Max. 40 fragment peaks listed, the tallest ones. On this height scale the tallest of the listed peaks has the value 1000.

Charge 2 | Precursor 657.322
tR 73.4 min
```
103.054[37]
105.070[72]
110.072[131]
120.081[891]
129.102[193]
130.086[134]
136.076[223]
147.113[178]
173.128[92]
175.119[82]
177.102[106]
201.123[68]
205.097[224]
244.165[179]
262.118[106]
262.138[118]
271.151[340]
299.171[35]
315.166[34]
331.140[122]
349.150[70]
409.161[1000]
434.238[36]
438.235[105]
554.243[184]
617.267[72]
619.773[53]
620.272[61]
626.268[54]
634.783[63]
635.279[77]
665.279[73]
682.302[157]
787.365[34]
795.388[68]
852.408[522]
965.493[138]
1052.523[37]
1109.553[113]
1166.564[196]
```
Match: FGGSLGIQYEDK
Confidence in the match: 0.99
PTMs: none | Calculated mass: 1312.6299 Da | Protein's organism: Homo sapiens | Neutral mass: 1312.629 Da
Labelled peaks: immonium F at 120.081 | y7+ at 852.408 | b2+ at 205.097 | immonium Y at 136.076 | y11+ at 1166.564 | y1-H2O+ at 129.102 | y4+ at 554.243 | y1+ at 147.113 | y5+ at 682.302 | y8+ at 965.493 | y1-NH3+ at 130.086 | b4-H2O+ at 331.140 | y2+ at 262.138 | y10+ at 1109.553 | b3+ at 262.118 | a2+ at 177.102 | int SL-CO at 173.128 | y5-NH3+ at 665.279 | b4+ at 349.150 | int SL at 201.123 | y6+ at 795.388 | int GIQ at 299.171 | int GGSL at 315.166

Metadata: Sample: Homo sapiens. Sample conditions: extract: depleted plasma, basic reversed-phase peptide fraction; fraction: 8. Acquired with HCD fragmentation.